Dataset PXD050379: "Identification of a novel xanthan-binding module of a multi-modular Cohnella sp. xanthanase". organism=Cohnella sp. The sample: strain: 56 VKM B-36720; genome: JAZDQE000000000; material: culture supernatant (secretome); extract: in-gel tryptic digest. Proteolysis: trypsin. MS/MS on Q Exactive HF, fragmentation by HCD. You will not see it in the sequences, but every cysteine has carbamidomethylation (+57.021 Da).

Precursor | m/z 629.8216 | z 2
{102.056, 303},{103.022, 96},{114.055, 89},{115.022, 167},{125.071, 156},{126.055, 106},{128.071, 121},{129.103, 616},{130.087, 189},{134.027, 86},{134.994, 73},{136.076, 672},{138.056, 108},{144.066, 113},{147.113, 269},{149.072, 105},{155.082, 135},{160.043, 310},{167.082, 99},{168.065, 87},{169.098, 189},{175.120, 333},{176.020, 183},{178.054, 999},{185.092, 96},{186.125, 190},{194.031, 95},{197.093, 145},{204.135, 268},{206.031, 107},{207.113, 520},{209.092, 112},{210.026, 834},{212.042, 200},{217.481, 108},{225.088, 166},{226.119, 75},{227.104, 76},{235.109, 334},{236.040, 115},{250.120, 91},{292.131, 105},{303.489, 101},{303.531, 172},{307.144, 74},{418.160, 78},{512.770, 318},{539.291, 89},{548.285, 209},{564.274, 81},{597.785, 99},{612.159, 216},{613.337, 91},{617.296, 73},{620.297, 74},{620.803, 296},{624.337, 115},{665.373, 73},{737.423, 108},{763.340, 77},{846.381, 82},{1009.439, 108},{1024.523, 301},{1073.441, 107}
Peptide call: YAGTEIKYEGK
Conf.: firm
Modifications: none
Elemental formula: C57H87N13O19
Calculated mass: 1257.6241 Da
Precursor mass error: +3.6 ppm
Share of listed intensity explained: 38%
Precursor neutral mass: 1257.629 Da
Ion assignments: 136.076 imm. Y, 129.103 y1-H2O, 207.113 a2, 235.109 b2, 512.770 y9(2+), 102.056 imm. E, 1024.523 y9, 147.113 y1, 204.135 y2, 548.285 y10(2+), 186.125 y2-H2O, 130.087 y1-NH3, 624.337 y5, 737.423 y6, 292.131 b3, 539.291 y10-H2O(2+), 617.296 b6-H2O